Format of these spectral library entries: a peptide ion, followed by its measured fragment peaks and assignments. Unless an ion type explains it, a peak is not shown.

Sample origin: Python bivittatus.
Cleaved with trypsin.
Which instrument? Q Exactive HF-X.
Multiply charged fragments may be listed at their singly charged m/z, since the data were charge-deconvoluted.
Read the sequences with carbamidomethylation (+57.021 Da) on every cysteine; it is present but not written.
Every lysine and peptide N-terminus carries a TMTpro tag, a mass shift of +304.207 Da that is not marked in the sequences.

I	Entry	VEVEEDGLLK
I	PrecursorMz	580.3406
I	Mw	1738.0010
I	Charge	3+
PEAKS
peak 1175.6100 / 4 [b8]
peak 1147.6176 / 4 [a8]
peak 1062.5275 / 58 [b7]
peak 1044.5172 / 3 [b7-H2O]
peak 1005.5058 / 12 [b6]
peak 890.4787 / 9 [b5]
peak 872.4672 / 3 [b5-H2O]
peak 849.5369 / 3 [y5]
peak 761.4365 / 50 [b4]
peak 743.4255 / 3 [b4-H2O]
peak 734.5098 / 6 [y4]
peak 677.4885 / 4 [y3]
peak 632.3939 / 52 [b3]
peak 614.3831 / 4 [b3-H2O]
peak 604.3989 / 5 [a3]
peak 564.4041 / 80 [y2]
peak 533.3256 / 45 [b2]
peak 505.3312 / 3 [a2]
peak 451.3199 / 100 [y1]
peak 404.2828 / 23 [b1]
peak 376.2878 / 5 [a1]
peak 374.1190 / 3 [int. EED]
peak 356.1086 / 7 [int. EED-H2O]
peak 305.2143 / 12 [whole tag]
peak 302.0981 / 4 [int. EDG]
peak 284.0875 / 6 [int. EDG-H2O]
peak 259.0925 / 5 [int. EE]
peak 245.0767 / 5 [int. ED]
peak 241.0818 / 8 [int. EE-H2O]
peak 229.1182 / 3 [int. EV]
peak 227.0662 / 8 [int. ED-H2O]
peak 201.1234 / 3 [int. EV-CO]
Confidence: very high

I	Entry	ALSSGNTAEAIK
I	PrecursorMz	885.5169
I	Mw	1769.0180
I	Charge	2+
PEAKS
peak 1281.6975 / 26 [y10]
peak 1194.6646 / 15 [y9]
peak 1188.6147 / 4 [b10-H2O]
peak 1135.5914 / 49 [b9]
peak 1117.5770 / 4 [b9-H2O]
peak 1107.6360 / 12 [y8]
peak 1050.6100 / 5 [y7]
peak 1006.5478 / 23 [b8]
peak 935.5120 / 13 [b7]
peak 917.5016 / 6 [b7-H2O]
peak 835.5208 / 20 [y5]
peak 834.4632 / 21 [b6]
peak 764.4843 / 24 [y4]
peak 720.4203 / 8 [b5]
peak 663.3992 / 13 [b4]
peak 645.3893 / 4 [b4-H2O]
peak 635.4410 / 39 [y3]
peak 576.3678 / 22 [b3]
peak 564.4041 / 34 [y2]
peak 548.3727 / 12 [a3]
peak 489.3357 / 43 [b2]
peak 461.3403 / 8 [a2]
peak 451.3199 / 100 [y1]
peak 376.2515 / 66 [b1]
peak 348.2566 / 14 [a1]
peak 305.2143 / 23 [whole tag]
Confidence: very high

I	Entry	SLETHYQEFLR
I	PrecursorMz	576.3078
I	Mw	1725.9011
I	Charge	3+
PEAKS
peak 1726.9070 / 7 [prec]
peak 1422.6990 / 3 [b9-NH3]
peak 1335.6694 / 5 [y10]
peak 1292.6451 / 6 [b8]
peak 1222.5861 / 8 [y9]
peak 1163.6017 / 4 [b7]
peak 1093.5435 / 13 [y8]
peak 1035.5428 / 2 [b6]
peak 992.4955 / 24 [y7]
peak 872.4802 / 11 [b5]
peak 855.4369 / 61 [y6]
peak 854.4697 / 4 [b5-H2O]
peak 844.4852 / 8 [a5]
peak 838.4111 / 2 [y6-NH3]
peak 735.4218 / 32 [b4]
peak 717.4109 / 13 [b4-H2O]
peak 707.4267 / 5 [a4]
peak 692.3730 / 29 [y5]
peak 675.3459 / 7 [y5-NH3]
peak 674.3627 / 3 [y5-H2O]
peak 634.3738 / 35 [b3]
peak 606.3789 / 5 [a3]
peak 564.3148 / 10 [y4]
peak 505.3310 / 15 [b2]
peak 487.3207 / 2 [b2-H2O]
peak 477.3365 / 3 [a2]
peak 435.2718 / 10 [y3]
peak 421.1720 / 4 [int. YQE]
peak 418.2459 / 3 [y3-NH3]
peak 405.1777 / 2 [int. QEF]
peak 392.2467 / 12 [b1]
peak 305.2146 / 6 [whole tag]
peak 301.1295 / 3 [int. HY]
peak 292.1293 / 4 [int. YQ]
peak 288.2032 / 4 [y2]
peak 273.1347 / 3 [int. HY-CO]
peak 271.1764 / 5 [y2-NH3]
peak 258.1081 / 2 [int. QE]
peak 239.1139 / 7 [int. TH]
peak 211.1190 / 4 [int. TH-CO]
peak 175.1191 / 26 [y1]
peak 158.0925 / 6 [y1-NH3]
peak 136.0757 / 12 [immonium Y]
peak 120.0810 / 9 [immonium F]
peak 112.0873 / 3 [immonium R-NH3]
peak 110.0717 / 100 [immonium H]
Confidence: very high

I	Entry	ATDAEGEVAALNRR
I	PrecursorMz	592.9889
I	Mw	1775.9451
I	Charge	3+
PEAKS
peak 1401.7072 / 27 [y13]
peak 1384.6788 / 17 [y13-NH3]
peak 1300.6598 / 16 [y12]
peak 1283.6334 / 19 [y12-NH3]
peak 1185.6340 / 10 [y11]
peak 1168.6075 / 25 [y11-NH3]
peak 1114.5939 / 17 [y10]
peak 1097.5676 / 18 [y10-NH3]
peak 985.5525 / 88 [y9]
peak 978.4692 / 71 [b7]
peak 968.5261 / 38 [y9-NH3]
peak 950.4684 / 9 [a7]
peak 911.5043 / 10 [y8-NH3]
peak 849.4268 / 61 [b6]
peak 799.4896 / 68 [y7]
peak 792.4047 / 60 [b5]
peak 782.4630 / 40 [y7-NH3]
peak 700.4207 / 46 [y6]
peak 683.3944 / 76 [y6-NH3]
peak 663.3627 / 78 [b4]
peak 629.3816 / 23 [y5]
peak 612.3575 / 45 [y5-NH3]
peak 541.3203 / 23 [y4-NH3]
peak 477.2993 / 13 [b2]
peak 428.2361 / 17 [y3-NH3]
peak 376.2513 / 25 [b1]
peak 305.2141 / 15 [whole tag]
peak 201.0870 / 11 [int. AE]
peak 187.0713 / 28 [int. DA]
peak 175.1189 / 100 [y1]
peak 112.0872 / 24 [immonium R-NH3]
Confidence: very high